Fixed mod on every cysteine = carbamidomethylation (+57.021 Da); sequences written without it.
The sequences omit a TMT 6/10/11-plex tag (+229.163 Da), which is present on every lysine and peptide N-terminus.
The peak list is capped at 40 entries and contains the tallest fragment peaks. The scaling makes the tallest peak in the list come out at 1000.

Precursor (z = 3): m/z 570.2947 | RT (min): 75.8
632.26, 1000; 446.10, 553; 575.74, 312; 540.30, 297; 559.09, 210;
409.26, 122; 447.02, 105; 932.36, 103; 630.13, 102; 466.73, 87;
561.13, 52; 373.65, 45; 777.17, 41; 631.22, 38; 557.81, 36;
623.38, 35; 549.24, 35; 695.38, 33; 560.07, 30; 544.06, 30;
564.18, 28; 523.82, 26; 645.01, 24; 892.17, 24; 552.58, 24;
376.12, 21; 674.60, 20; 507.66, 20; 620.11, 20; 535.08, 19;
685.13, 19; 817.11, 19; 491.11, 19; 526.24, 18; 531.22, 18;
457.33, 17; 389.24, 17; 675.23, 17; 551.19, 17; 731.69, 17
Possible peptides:
* ASGTEAADFALPSSR, probability 90%
Molecular formula: C70[13C]4H118N19[15N]O26 | Monoisotopic mass: 1707.8631 Da | Intensity explained: 83% | Bonds covered: 5 of 14 | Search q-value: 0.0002 | Precursor neutral mass: 1707.862 Da
Fragment matches:
632.26, 1000 b11++; 446.10, 553 y4+; 575.74, 312 b10++; 540.30, 297 b9++; 559.09, 210 y5+;
409.26, 122 b7++; 447.02, 105 y4+ 13C; 932.36, 103 b8+; 630.13, 102 y6+; 466.73, 87 b8++;
561.13, 52 n/a; 373.65, 45 n/a; 777.17, 41 y7+; 631.22, 38 y6+ 13C; 557.81, 36 n/a;
623.38, 35 n/a; 549.24, 35 n/a; 695.38, 33 n/a; 560.07, 30 y5+ 13C; 544.06, 30 n/a;
564.18, 28 precursor-H2O+++; 523.82, 26 n/a; 645.01, 24 n/a; 892.17, 24 y8+; 552.58, 24 n/a;
376.12, 21 n/a; 674.60, 20 n/a; 507.66, 20 n/a; 620.11, 20 n/a; 535.08, 19 n/a;
685.13, 19 n/a; 817.11, 19 n/a; 491.11, 19 n/a; 526.24, 18 n/a; 531.22, 18 n/a;
457.33, 17 n/a; 389.24, 17 n/a; 675.23, 17 n/a; 551.19, 17 n/a; 731.69, 17 n/a

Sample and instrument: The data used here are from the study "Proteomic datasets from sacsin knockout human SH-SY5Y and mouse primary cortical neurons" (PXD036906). The sample derives from Mus musculus. Digestion protease: trypsin. Fragmentation used: CID. MS2 resolution: low (0.5 m/z tolerance).